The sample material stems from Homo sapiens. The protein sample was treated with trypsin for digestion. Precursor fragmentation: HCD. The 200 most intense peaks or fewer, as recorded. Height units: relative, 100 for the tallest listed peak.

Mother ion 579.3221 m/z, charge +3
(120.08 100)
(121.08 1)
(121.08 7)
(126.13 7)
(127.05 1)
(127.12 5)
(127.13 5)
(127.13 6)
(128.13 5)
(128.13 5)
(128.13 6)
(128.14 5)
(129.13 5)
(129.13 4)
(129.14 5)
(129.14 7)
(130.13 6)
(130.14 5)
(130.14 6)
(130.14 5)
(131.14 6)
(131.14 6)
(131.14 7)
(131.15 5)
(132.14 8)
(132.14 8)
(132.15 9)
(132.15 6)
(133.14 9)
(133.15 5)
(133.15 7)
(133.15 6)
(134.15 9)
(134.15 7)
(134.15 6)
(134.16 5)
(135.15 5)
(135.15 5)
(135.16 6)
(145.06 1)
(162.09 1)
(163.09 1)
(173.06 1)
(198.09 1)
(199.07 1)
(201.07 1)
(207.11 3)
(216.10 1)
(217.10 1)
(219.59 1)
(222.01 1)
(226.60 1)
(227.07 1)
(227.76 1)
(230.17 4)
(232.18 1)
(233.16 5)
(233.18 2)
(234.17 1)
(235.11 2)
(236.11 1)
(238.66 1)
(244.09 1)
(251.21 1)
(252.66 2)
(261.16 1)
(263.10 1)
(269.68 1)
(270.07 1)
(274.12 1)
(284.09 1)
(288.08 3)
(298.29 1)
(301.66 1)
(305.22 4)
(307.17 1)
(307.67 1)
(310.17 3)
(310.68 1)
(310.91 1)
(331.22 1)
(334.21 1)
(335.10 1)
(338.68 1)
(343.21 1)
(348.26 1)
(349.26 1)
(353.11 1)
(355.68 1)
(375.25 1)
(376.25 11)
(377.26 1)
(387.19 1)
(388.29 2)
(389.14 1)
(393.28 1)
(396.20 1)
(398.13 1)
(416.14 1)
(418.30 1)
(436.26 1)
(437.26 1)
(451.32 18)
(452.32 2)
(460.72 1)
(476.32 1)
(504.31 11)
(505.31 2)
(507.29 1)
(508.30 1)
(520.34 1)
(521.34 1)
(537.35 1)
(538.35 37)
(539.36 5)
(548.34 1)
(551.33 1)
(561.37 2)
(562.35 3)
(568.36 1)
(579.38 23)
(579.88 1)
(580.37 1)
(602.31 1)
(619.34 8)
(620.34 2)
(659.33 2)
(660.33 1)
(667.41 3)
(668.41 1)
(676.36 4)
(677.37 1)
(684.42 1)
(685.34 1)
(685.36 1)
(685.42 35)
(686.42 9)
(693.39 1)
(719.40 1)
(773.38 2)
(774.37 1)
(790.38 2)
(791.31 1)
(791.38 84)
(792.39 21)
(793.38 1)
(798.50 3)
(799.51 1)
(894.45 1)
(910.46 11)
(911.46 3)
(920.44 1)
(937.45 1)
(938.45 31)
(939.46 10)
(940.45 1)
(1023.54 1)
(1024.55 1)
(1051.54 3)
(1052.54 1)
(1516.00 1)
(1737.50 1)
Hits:
1. (+304.21)-AQDGDFIFSK(+304.21) (very high)
Mods: a TMTpro tag on the N-terminus and a TMTpro tag on K10 | Monoisotopic mass: 1734.9438 Da | Share of listed intensity explained: 89% | Cleavages seen: 9 of 9 | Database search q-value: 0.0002 | Species: Homo sapiens | Order taken from the database: none
Assigned peaks: imm. F (120.08), imm. F M+1 (121.08), tag reporter (126.13), tag reporter (127.12), tag reporter (127.13), tag reporter (127.13), tag reporter (128.13), tag reporter (128.13), tag reporter (128.13), tag reporter (128.14), tag reporter (129.13), tag reporter (129.13), tag reporter (129.14), tag reporter (129.14), tag reporter (130.13), tag reporter (130.14), tag reporter (130.14), tag reporter (130.14), tag reporter (131.14), tag reporter (131.14), tag reporter (131.14), tag reporter (131.15), tag reporter (132.14), tag reporter (132.14), tag reporter (132.15), tag reporter (132.15), tag reporter (133.14), tag reporter (133.15), tag reporter (133.15), tag reporter (133.15), tag reporter (134.15), tag reporter (134.15), tag reporter (134.15), tag reporter (134.16), tag reporter (135.15), tag reporter (135.15), tag reporter (135.16), internal DG-CO (145.06), internal DG (173.06), internal FS-CO (207.11), internal QD-CO (216.10), internal FS-H2O (217.10), internal FI-CO (233.16), internal FI-CO M+1 (234.17), internal FS (235.11), internal FS M+1 (236.11), internal QD (244.09), internal FI (261.16), internal DF (263.10), y2²⁺ (269.68), internal DGD (288.08), whole tag (305.22), y3-H2O²⁺ (334.21), y3²⁺ (343.21), a1 (348.26), b1 (376.25), b1 M+1 (377.26), internal QDGD (416.14), y1 (451.32), y1 M+1 (452.32), a2 (476.32), b2 (504.31), b2 M+1 (505.31), y2-H2O (520.34), y2-H2O M+1 (521.34), y2 (538.35), y2 M+1 (539.36), b3-NH3 (602.31), b3 (619.34), b3 M+1 (620.34), b4-NH3 (659.33), b4-NH3 M+1 (660.33), y3-H2O (667.41), y3-H2O M+1 (668.41), b4 (676.36), b4 M+1 (677.37), y3 (685.42), y3 M+1 (686.42), b5-H2O (773.38), b5 (791.38), b5 M+1 (792.39), y4 (798.50), y4 M+1 (799.51), a6 (910.46), a6 M+1 (911.46), b6-H2O (920.44), b6 (938.45), b6 M+1 (939.46), b6 M+2 (940.45), a7 (1023.54), a7 M+1 (1024.55), b7 (1051.54), b7 M+1 (1052.54)